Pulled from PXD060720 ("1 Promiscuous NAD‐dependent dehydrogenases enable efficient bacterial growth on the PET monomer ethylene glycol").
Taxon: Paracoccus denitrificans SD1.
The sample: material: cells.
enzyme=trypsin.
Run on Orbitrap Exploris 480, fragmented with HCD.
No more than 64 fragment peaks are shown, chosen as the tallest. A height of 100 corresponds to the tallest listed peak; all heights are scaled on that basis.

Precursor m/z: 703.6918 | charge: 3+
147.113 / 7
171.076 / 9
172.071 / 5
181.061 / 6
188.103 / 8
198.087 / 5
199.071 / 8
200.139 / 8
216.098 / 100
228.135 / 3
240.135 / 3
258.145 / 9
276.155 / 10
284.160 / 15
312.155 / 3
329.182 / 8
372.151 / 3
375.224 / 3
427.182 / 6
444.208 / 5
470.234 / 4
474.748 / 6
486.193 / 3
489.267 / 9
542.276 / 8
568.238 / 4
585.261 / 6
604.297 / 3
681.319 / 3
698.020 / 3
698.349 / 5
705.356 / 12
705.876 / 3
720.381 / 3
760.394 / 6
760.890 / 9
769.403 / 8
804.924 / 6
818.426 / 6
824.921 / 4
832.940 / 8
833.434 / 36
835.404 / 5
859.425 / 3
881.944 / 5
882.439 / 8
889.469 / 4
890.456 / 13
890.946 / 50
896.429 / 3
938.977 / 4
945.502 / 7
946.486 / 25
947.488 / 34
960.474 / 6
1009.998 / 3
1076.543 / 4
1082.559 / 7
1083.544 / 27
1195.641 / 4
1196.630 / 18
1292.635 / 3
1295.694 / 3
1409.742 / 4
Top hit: TNIDGAQNVIHGAITN[+0.9840]NVEK [fairly high]
Modifications: deamidation on N16
Molecular formula: C88H145N27O33
Calculated monoisotopic mass: 2108.0498 Da
Matched intensity: 76%
Backbone bonds with an ion: 17 of 19
Stretches of unproven order: T1-N2, I14-T15
Peaks accounted for:
* 147.113 = y1
* 276.155 = y2
* 375.224 = y3
* 489.267 = y4
* 604.297 = y5
* 818.426 = y7
* 889.469 = y8
* 946.486 = y9
* 1083.544 = y10
* 542.276 = y10(2+)
* 1196.630 = y11
* 1295.694 = y12
* 1409.742 = y13
* 769.403 = y14(2+)
* 804.924 = y15(2+)
* 833.434 = y16(2+)
* 890.946 = y17(2+)
* 947.488 = y18(2+)
* 216.098 = b2
* 329.182 = b3
* 444.208 = b4
* 258.145 = y2-H2O
* 760.394 = y14-H2O(2+)
* 760.890 = y14-NH3(2+)
* 824.921 = y16-NH3(2+)
* 881.944 = y17-H2O(2+)
* 882.439 = y17-NH3(2+)
* 938.977 = y18-NH3(2+)
* 198.087 = b2-H2O
* 199.071 = b2-NH3
* 312.155 = b3-NH3
* 427.182 = b4-NH3
* 188.103 = a2
* 698.020 = precursor-NH3(3+)
* 200.139 = internal NI-CO
* 228.135 = internal NI
* 372.151 = internal DGAQ
* 698.349 = precursor-NH3(3+)+i